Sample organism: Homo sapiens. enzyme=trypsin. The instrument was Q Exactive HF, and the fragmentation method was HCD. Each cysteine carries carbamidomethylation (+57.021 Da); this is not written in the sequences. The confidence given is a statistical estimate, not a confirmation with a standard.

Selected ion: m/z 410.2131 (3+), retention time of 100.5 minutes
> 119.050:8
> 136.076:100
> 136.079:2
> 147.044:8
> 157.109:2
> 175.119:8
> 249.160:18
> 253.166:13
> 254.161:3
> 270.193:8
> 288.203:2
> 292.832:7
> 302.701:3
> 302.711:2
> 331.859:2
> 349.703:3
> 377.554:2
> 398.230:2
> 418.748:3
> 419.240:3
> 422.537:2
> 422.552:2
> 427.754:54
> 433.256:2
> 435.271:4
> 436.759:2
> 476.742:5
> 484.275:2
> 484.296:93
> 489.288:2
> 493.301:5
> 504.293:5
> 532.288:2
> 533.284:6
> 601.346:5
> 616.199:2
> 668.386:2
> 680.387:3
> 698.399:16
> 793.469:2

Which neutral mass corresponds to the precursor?
In daltons, 1227.617, from (m/z − 1.00728) × 3.

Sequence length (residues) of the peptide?
Residues: 9.

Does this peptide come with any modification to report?
Yes, it carries phosphorylation on S6.

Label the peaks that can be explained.
175.119 is y1, 288.203 is y2, 435.271 is y3, 476.742 is y7 2+, 533.284 is y8 2+, 433.256 is b3, 157.109 is y1-H2O, 270.193 is y2-H2O, 504.293 is y4-H3PO4, 601.346 is y5-H3PO4, 698.399 is y6-H3PO4, 349.703 is y6-H3PO4 2+, 427.754 is y7-H3PO4 2+, 484.296 is y8-H3PO4 2+, 249.160 is a2, 377.554 is p-H3PO4 3+, 254.161 is int. RP, 136.076 is immonium Y

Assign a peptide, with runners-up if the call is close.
{"YLRPPS(ph)FLR": 0.99}

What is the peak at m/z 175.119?
m/z 175.119 is identified as y1, representing the last residue (R), charge 1+.

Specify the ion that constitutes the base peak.
The ion at m/z 136.076 is immonium Y, corresponding to the immonium ion of tyrosine.